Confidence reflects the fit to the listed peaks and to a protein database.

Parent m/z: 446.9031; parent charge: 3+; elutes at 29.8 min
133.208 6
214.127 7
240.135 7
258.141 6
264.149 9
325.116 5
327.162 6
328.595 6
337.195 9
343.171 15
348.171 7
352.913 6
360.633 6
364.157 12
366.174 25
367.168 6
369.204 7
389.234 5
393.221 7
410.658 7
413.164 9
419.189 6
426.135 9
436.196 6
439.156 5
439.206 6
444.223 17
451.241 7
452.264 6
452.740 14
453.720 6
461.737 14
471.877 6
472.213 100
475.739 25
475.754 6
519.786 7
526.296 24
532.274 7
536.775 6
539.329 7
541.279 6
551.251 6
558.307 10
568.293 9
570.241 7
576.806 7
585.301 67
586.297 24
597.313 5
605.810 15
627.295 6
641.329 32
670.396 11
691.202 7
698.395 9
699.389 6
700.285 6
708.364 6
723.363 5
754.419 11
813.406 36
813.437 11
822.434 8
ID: [+57.0215]-REELLDHLEK [70%]; or RE[+57.0215]ELLDHLEK [10%]
The peaks do not settle the modification site.
Protein: Tropomodulin-1 (TMOD1, P28289)
Position in protein: 64-73
Peak assignments (best match):
472.213: b3+
585.301: b4+
813.406: b6+
641.329: y5+
475.739: b7++
366.174: int. LDH
526.296: y4+
444.223: a3+
343.171: b2+
754.419: y6+
698.395: b5+
532.274: b8++
214.127: b1+
258.141: y2-H2O+
389.234: y3+

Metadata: organism=Homo sapiens. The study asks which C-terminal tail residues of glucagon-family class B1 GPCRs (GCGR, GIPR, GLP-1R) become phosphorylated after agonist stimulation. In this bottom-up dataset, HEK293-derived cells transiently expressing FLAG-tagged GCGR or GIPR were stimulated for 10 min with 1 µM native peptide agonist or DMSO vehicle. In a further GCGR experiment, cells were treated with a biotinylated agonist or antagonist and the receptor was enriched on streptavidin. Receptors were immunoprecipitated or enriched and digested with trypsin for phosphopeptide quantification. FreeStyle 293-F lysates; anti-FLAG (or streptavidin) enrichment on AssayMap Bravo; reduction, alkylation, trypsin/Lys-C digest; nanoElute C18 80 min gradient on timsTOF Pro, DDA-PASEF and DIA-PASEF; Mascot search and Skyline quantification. The sample: strain: FreeStyle 293-F; material: cells; treatment: vehicle (DMSO); time: 10 min. Proteolysis was carried out with trypsin.